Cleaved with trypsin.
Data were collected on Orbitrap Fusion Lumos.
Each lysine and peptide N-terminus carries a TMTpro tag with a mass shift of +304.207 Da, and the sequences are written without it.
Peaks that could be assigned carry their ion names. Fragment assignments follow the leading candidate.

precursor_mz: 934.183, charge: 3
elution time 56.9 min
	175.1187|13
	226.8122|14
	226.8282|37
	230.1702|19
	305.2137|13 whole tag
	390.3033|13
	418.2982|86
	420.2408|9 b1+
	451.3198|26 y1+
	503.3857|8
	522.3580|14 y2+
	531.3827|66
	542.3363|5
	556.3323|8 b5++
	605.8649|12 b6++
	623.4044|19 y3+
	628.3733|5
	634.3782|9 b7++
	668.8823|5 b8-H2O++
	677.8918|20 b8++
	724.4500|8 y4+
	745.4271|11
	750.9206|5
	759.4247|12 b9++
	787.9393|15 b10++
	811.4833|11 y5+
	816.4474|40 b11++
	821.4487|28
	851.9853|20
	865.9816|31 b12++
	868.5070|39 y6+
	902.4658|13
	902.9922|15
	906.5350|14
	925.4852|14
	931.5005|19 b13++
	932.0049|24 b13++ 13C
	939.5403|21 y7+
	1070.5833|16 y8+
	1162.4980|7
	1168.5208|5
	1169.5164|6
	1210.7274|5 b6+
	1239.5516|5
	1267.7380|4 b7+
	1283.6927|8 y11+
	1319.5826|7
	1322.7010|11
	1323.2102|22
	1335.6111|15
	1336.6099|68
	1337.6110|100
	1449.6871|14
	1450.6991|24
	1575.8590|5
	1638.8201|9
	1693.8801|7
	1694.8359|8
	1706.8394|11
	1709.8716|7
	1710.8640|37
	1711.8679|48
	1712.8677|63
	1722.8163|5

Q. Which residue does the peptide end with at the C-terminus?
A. It is lysine (K).

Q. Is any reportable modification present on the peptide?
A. No, there is none to report.

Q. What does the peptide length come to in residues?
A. Residue count: 20.

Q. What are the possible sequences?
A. DKASTVGSYGGVMAGSTTAK - 99%

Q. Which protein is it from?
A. D-alanyl-D-alanine carboxypeptidase (Bd3459, Q6MHT0), residues 338 to 357.